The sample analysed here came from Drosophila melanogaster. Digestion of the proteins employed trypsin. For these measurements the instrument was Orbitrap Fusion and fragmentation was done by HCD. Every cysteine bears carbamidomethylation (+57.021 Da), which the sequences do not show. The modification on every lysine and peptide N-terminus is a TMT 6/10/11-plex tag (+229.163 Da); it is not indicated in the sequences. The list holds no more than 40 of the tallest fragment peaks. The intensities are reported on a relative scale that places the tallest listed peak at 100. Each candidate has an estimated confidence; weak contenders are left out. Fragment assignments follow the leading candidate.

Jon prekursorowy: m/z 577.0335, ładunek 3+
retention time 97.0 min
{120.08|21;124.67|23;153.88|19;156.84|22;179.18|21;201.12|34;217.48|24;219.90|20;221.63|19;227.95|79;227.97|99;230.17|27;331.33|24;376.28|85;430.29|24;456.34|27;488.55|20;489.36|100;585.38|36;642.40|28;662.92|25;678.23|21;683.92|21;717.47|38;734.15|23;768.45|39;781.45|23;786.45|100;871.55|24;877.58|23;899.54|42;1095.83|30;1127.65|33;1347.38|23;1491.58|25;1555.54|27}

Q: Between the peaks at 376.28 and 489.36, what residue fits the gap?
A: Gap of 113.08 observed, consistent with residue mass 113.08 for leucine or isoleucine (L/I).

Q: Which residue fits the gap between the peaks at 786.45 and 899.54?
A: The gap comes to 113.09. The residue that fits is leucine or isoleucine (L/I), residue mass 113.08.

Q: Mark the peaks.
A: 201.12 [internal-SL], 230.17 [cleaved tag], 376.28 [y1], 456.34 [b2], 489.36 [y2], 585.38 [b3], 642.40 [b4], 717.47 [y4], 768.45 [b6-H2O], 786.45 [b6], 871.55 [a7], 899.54 [b7], 1127.65 [b9]

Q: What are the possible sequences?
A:
- LLEGGSLLDIIK - 0.99

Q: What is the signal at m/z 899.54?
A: The peak at m/z 899.54 is b7: the first 7 residues (LLEGGSL), charge 1+.